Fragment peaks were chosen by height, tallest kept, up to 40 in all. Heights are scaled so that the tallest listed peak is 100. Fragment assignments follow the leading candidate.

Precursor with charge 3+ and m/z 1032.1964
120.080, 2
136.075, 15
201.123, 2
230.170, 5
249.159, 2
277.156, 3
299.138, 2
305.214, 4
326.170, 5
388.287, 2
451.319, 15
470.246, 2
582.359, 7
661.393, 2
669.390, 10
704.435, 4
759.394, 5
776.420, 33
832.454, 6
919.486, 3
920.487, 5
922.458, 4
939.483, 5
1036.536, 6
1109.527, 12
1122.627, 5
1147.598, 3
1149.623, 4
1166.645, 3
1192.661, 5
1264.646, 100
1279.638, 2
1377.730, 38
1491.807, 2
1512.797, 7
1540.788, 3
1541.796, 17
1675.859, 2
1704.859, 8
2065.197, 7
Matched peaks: 136.075 [immonium Y] | 201.123 [LS internal] | 249.159 [LY-28 internal] | 277.156 [LY internal] | 305.214 [cleaved tag] | 326.170 [PID internal] | 451.319 [y(1)] | 470.246 [b(5)^2] | 582.359 [y(2)] | 661.393 [b(3)] | 669.390 [y(3)] | 759.394 [b(4)-17] | 776.420 [b(4)] | 832.454 [y(4)] | 919.486 [y(5)] | 922.458 [b(5)-17] | 939.483 [b(5)] | 1036.536 [b(6)] | 1147.598 [y(7)] | 1149.623 [b(7)] | 1264.646 [b(8)] | 1377.730 [b(9)] | 1512.797 [a(10)] | 1540.788 [b(10)]
Leading candidate: [+304.2071]-RAEDYPIDLYYLMDLSYSMK[+304.2071]
Match probability: 99%
Monoisotopic mass: 3093.5688 Da
Precursor mass error: -0.5 ppm
Matched intensity: 77%
Bond coverage: 14 of 19
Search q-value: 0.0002
From protein: Integrin beta-1 (Itgb1, P09055)
Taxon: Mus musculus
Stretches of unproven order: R1-E3, Y11-M13, D14-L15

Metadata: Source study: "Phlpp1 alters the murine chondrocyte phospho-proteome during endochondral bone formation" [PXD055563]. This sample is of Mus musculus origin. Recorded for this sample: material: chondrocytes; extract: total protein (unenriched); fraction: 10. The enzyme used for digestion was trypsin. Instrument: Orbitrap Fusion Lumos.